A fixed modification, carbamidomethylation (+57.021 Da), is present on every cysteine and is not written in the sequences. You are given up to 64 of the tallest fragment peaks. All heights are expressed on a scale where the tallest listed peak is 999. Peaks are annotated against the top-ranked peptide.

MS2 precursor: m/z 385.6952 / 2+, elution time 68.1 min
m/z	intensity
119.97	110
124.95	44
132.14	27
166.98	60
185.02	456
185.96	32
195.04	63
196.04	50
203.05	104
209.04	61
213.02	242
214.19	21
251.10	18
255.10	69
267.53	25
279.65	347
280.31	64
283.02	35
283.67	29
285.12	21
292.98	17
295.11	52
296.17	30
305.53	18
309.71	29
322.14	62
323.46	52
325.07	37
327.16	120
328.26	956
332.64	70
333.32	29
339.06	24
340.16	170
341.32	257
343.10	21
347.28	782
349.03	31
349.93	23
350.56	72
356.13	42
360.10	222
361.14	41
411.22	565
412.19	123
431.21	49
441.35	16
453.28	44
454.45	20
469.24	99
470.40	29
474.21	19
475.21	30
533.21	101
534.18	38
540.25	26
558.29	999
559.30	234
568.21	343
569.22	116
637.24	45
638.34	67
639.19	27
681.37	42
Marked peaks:
* 119.97 = immonium F
* 185.02 = a2
* 195.04 = b2-H2O
* 203.05 = y2
* 213.02 = b2
* 279.65 = y5++
* 322.14 = y3-H2O
* 328.26 = y6++
* 340.16 = y3
* 341.32 = b6++
* 360.10 = b3
* 361.14 = b3 13C
* 411.22 = y4
* 412.19 = y4 13C
* 431.21 = b4
* 558.29 = y5
* 559.30 = y5 13C
* 568.21 = b5
* 569.22 = b5 13C
* 681.37 = b6
Peptide call: DPFAHIA [very strong]
Modifications: none; Elemental formula: C36H51N9O10; Matched intensity: 68%; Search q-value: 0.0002; Organism: Schizosaccharomyces pombe; Residues whose order the peaks leave open: none

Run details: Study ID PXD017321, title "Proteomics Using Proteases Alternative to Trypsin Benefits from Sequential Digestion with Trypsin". The sample analysed here came from Schizosaccharomyces pombe OY26. Fragment spectra were generated by CID and measured on LTQ Orbitrap Elite. Fragment m/z values are accurate only to about 0.5.